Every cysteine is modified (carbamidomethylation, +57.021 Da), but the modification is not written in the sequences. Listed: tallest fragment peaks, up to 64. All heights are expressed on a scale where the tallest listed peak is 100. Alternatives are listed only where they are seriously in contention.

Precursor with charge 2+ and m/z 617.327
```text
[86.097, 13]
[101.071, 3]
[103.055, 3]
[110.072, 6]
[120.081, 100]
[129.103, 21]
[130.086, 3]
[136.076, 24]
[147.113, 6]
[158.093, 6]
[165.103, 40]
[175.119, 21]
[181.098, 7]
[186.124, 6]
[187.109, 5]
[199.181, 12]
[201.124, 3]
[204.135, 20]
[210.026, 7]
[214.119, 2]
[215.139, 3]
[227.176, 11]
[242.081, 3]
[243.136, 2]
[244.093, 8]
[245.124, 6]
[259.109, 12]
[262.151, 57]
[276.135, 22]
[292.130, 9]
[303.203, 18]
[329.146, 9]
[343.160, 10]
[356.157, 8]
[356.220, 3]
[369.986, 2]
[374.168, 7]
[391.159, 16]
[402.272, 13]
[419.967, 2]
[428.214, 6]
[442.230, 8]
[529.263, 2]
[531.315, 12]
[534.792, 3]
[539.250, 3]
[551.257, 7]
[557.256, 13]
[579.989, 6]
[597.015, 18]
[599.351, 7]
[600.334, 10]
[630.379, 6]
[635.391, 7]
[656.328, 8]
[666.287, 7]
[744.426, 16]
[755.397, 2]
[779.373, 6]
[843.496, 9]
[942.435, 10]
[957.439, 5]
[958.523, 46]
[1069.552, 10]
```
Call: FQDVNVEVVGK (0.99)
Chemical formula: C55H88N14O18
Calculated mass: 1232.6401 Da
Explained intensity: 50%
Backbone bonds with an ion: 9 of 10
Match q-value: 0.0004
Source protein: 37S ribosomal protein S35 (BJF96_g9462, A0A2J8EA56)
Organism: Verticillium dahliae
Observed mass: 1232.639 Da
Order not shown by the fragments: F1-Q2
Identified fragments: 101.071 Q immonium, 120.081 F immonium, 129.103 y1-H2O, 130.086 y1-NH3, 147.113 y1, 186.124 y2-H2O, 187.109 y2-NH3, 204.135 y2, 214.119 internal-VN, 244.093 internal-QD, 259.109 b2-NH3, 276.135 b2, 303.203 y3, 329.146 internal-DVN, 343.160 internal-QDV, 391.159 b3, 402.272 y4, 428.214 internal-DVNV, 442.230 internal-VNVE, 531.315 y5, 534.792 y10-H2O(2+), 630.379 y6, 744.426 y7, 843.496 y8, 958.523 y9

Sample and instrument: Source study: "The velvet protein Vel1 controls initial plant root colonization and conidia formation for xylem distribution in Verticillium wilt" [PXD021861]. Sample origin: Verticillium dahliae JR2. Experimental condition: strain: JR2; material: mycelium; medium: potato dextrose medium; time: 72 h growth; extract: GFP-Trap affinity pull-down. enzyme=trypsin. Instrument: Q Exactive HF. Peaks come from MaxQuant's processed lists, in which most multiply charged fragments are given as 1+.